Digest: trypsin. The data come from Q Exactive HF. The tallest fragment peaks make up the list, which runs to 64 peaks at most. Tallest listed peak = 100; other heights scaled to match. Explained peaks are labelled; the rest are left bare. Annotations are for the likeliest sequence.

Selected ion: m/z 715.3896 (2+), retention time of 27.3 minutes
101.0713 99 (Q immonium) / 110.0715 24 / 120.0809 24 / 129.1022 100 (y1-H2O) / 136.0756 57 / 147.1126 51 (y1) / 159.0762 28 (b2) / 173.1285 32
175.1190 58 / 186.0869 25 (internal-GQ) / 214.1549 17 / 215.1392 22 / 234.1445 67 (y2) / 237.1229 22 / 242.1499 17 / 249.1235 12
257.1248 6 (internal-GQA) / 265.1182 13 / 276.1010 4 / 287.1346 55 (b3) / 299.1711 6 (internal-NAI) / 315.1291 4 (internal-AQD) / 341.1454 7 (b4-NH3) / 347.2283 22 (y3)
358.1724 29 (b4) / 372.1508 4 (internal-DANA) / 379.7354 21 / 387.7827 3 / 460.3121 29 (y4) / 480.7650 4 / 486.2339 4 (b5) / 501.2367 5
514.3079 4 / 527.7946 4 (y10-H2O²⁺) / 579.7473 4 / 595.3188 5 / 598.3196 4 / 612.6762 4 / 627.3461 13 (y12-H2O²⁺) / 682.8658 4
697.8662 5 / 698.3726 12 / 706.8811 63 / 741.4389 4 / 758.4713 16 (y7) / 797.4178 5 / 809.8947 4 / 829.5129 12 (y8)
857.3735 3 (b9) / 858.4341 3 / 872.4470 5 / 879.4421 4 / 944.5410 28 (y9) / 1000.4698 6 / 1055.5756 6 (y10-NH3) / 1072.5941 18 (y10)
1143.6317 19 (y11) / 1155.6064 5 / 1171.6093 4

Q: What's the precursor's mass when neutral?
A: Result 1428.765 Da; calc: (m/z − 1.00728) × 2.

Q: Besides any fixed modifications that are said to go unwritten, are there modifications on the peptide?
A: No, none to report.

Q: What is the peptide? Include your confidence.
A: TGQAQDANAILISK
Confidence in the match: high
Competing matches: -

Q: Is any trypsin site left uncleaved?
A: Missed cleavages: none.